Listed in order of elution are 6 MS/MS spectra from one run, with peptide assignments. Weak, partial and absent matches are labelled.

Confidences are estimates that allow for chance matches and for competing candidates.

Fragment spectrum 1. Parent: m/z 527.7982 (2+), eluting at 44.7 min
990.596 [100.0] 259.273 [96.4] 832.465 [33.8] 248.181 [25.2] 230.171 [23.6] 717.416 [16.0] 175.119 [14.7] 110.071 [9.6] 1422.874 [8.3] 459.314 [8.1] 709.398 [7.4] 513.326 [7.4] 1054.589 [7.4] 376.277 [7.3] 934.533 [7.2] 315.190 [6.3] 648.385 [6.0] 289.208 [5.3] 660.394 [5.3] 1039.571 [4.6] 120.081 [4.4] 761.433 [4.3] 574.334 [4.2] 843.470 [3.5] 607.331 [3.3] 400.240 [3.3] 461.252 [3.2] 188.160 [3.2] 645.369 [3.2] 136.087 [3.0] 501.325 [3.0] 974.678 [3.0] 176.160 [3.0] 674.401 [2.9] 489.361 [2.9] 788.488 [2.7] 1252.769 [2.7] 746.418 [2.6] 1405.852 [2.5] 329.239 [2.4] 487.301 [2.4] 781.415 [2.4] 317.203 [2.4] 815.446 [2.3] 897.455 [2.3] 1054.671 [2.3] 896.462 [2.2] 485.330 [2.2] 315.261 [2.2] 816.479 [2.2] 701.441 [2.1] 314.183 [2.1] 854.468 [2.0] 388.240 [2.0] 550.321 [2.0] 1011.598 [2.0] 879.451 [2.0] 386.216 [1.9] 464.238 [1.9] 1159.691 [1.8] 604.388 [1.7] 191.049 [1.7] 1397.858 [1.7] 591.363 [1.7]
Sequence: (tmt)-SM(ox)IFGVR
How sure: 0.60
Could also be: n/a
Neutral mass: 1053.582 Da
Fragment ions:
mz,ion
175.119,y1
591.363,y5
317.203,b1
464.238,b2
781.415,b5
314.183,y3-NH3
461.252,y4-NH3
574.334,y5-NH3
674.401,y6-CH4SO
400.240,b2-CH4SO
513.326,b3-CH4SO
660.394,b4-CH4SO
717.416,b5-CH4SO
816.479,b6-CH4SO
289.208,a1
1054.589,prec
120.081,immonium F
230.171,cleaved tag

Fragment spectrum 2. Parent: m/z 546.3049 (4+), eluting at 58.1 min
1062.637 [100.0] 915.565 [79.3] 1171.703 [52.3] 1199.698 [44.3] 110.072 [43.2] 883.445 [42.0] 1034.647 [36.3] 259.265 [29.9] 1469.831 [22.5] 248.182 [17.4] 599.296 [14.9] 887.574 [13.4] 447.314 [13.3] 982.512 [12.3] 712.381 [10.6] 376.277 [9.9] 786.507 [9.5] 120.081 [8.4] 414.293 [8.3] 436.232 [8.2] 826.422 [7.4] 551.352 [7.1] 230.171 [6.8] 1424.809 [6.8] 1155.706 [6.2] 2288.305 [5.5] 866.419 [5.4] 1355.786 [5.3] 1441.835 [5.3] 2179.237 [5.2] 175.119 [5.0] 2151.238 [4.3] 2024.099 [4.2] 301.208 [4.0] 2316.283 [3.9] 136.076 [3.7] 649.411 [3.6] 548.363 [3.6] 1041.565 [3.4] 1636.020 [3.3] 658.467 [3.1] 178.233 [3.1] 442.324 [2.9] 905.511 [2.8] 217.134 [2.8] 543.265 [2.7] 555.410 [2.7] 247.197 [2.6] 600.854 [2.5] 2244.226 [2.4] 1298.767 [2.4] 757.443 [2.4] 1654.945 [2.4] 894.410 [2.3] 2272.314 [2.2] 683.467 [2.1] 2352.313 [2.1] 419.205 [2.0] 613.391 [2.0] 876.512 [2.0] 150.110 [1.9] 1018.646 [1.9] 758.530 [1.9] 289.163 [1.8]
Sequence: (tmt)-AK(tmt)QEFHVGNLYFNR picked at isotope +1
How sure: 0.99
Could also be: n/a
Formula: C95[13C]8H155N25[15N]2O25
Organism: Bacillus subtilis
Neutral mass: 2181.190 Da (M+1 peak)
Fragment ions:
mz,ion
175.119,y1
289.163,y2
436.232,y3
599.296,y4
712.381,y5
826.422,y6
883.445,y7
982.512,y8
301.208,b1
658.467,b2
915.565,b4
1062.637,b5
1199.698,b6
1298.767,b7
1355.786,b8
1469.831,b9
419.205,y3-NH3
866.419,y7-NH3
758.530,a3
887.574,a4
1034.647,a5
1171.703,a6
1441.835,a9
110.072,immonium H
120.081,immonium F
136.076,immonium Y
230.171,cleaved tag

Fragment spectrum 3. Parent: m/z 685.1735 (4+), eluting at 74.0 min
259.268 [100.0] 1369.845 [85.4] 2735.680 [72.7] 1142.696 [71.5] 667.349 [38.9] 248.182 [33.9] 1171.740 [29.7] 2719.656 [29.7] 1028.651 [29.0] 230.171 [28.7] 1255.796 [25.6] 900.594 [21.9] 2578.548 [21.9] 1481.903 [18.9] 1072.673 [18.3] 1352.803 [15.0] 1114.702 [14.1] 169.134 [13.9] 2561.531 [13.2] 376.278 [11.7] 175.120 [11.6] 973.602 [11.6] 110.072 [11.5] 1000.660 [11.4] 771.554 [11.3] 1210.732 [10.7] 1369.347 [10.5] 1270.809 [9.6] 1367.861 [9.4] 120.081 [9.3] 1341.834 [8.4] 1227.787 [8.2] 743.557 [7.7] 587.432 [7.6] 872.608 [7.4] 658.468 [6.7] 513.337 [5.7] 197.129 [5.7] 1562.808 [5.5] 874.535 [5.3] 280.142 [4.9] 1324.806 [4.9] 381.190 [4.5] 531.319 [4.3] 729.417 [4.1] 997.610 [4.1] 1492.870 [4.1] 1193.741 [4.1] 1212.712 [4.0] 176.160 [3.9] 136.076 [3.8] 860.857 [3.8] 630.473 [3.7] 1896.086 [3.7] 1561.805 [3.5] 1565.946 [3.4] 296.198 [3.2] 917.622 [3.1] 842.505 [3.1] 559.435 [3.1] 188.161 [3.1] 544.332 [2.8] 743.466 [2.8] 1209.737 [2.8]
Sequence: (tmt)-K(tmt)ALEQNLNPVVVVNK(tmt)IDR picked at isotope +1
How sure: 0.99
Could also be: n/a
Formula: C114[13C]12H217N30[15N]3O33
Organism: Bacillus subtilis
Neutral mass: 2736.665 Da (M+1 peak)
Fragment ions:
mz,ion
175.120,y1
874.535,y5
973.602,y6
1072.673,y7
1171.740,y8
1270.809,y9
1367.861,y10
1481.903,y11
587.432,b1
658.468,b2
771.554,b3
900.594,b4
1028.651,b5
1142.696,b6
1565.946,b10
743.466,y4-NH3
1352.803,b8-NH3
559.435,a1
630.473,a2
743.557,a3
1000.660,a5
1114.702,a6
169.134,int PV-CO
197.129,int PV
296.198,int PVV
230.171,cleaved tag

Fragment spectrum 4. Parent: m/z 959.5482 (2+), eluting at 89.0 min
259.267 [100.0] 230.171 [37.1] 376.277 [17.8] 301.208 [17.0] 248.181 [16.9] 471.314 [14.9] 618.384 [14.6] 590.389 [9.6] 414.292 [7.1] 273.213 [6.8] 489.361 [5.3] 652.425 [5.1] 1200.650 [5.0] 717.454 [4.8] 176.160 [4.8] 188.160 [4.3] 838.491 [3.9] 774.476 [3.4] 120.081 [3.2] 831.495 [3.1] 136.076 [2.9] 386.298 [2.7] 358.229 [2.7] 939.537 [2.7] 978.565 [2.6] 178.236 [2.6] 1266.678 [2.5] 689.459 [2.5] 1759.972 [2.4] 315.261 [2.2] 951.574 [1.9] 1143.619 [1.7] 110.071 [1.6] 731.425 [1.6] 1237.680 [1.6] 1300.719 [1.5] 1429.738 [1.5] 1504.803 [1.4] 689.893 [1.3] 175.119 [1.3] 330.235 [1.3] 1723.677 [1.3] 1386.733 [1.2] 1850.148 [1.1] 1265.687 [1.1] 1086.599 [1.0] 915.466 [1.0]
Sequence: (tmt)-ALGFVGGFTGEYIK(tmt) picked at isotope +1
How sure: 0.99
Could also be: n/a
Formula: C86[13C]8H143N17[15N]2O23
Organism: Bacillus subtilis
Neutral mass: 1917.082 Da (M+1 peak)
Fragment ions:
mz,ion
376.277,y1
489.361,y2
652.425,y3
838.491,y5
939.537,y6
1086.599,y7
1143.619,y8
1200.650,y9
301.208,b1
414.292,b2
471.314,b3
618.384,b4
717.454,b5
774.476,b6
831.495,b7
978.565,b8
1265.687,b11
273.213,a1
386.298,a2
590.389,a4
689.459,a5
1237.680,a11
120.081,immonium F
136.076,immonium Y
230.171,cleaved tag

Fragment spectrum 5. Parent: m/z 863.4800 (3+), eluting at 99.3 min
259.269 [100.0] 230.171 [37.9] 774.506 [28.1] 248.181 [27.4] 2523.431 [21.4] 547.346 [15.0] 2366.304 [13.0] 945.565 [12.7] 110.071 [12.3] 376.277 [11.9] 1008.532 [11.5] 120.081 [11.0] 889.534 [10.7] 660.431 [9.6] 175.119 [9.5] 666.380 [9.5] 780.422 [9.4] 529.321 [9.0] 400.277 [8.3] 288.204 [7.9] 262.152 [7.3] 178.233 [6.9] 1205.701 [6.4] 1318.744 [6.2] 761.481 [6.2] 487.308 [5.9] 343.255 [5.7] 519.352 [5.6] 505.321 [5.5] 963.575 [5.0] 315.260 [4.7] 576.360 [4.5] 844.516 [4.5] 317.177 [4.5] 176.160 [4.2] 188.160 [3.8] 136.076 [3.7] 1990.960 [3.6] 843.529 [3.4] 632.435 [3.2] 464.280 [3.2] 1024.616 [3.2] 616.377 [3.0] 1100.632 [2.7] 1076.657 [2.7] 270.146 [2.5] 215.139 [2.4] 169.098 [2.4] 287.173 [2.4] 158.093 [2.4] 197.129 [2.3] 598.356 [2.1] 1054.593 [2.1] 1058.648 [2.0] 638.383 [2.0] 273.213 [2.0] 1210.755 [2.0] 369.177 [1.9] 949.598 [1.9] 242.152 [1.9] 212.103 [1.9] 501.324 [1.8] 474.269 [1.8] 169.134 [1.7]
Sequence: (tmt)-LGFITTTLEFAM(ox)QDK(tmt)ELR picked at isotope +1
How sure: 0.98
Could also be: n/a
Formula: C111[13C]8H193N25[15N]2O34S
Neutral mass: 2587.418 Da (M+1 peak)
Fragment ions:
mz,ion
175.119,y1
288.204,y2
774.506,y4
889.534,y5
343.255,b1
400.277,b2
547.346,b3
660.431,b4
761.481,b5
963.575,b7
1076.657,b8
1205.701,b9
158.093,y1-NH3
1100.632,y7-CH4SO
1318.744,y9-CH4SO
844.516,b6-H2O
945.565,b7-H2O
1058.648,b8-H2O
315.260,a1
519.352,a3
632.435,a4
120.081,immonium F
230.171,cleaved tag

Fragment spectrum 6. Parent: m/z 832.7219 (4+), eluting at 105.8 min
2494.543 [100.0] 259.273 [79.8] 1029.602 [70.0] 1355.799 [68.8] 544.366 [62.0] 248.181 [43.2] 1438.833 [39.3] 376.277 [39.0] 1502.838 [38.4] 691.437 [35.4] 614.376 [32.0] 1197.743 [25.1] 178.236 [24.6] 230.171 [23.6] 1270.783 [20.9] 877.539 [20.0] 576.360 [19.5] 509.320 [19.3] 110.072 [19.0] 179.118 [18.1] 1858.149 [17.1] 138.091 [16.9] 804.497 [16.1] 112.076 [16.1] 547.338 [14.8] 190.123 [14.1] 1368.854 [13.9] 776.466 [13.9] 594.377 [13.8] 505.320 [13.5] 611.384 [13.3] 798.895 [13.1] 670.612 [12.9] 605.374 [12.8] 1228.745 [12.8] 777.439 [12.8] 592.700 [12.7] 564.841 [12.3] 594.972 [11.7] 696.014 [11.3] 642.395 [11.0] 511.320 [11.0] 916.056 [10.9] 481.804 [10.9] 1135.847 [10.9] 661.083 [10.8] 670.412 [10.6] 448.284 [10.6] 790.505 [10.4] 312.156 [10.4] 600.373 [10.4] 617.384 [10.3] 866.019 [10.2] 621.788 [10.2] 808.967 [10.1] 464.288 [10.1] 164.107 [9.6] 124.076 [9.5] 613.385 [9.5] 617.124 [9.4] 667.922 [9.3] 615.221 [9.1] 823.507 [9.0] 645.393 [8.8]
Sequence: (tmt)-TK(tmt)PEDVVQM(ox)LLSATPDLHSVFPAK(tmt) picked at isotope +1
How sure: 0.90
Could also be: n/a
Formula: C142[13C]12H251N32[15N]3O43S
Organism: Bacillus subtilis
Neutral mass: 3326.858 Da (M+1 peak)
Fragment ions:
mz,ion
376.277,y1
544.366,y3
691.437,y4
790.505,y5
877.539,y6
1029.602,b5
564.841,b6++
614.376,b7++
1355.799,b8
1502.838,b9
605.374,b7-H2O++
1438.833,b9-CH4SO
110.072,immonium H
230.171,cleaved tag

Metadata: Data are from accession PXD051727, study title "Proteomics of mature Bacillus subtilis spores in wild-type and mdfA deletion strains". Organism(s): Bacillus subtilis PY79. The peptides come from proteins digested with trypsin. Measured on Orbitrap Fusion.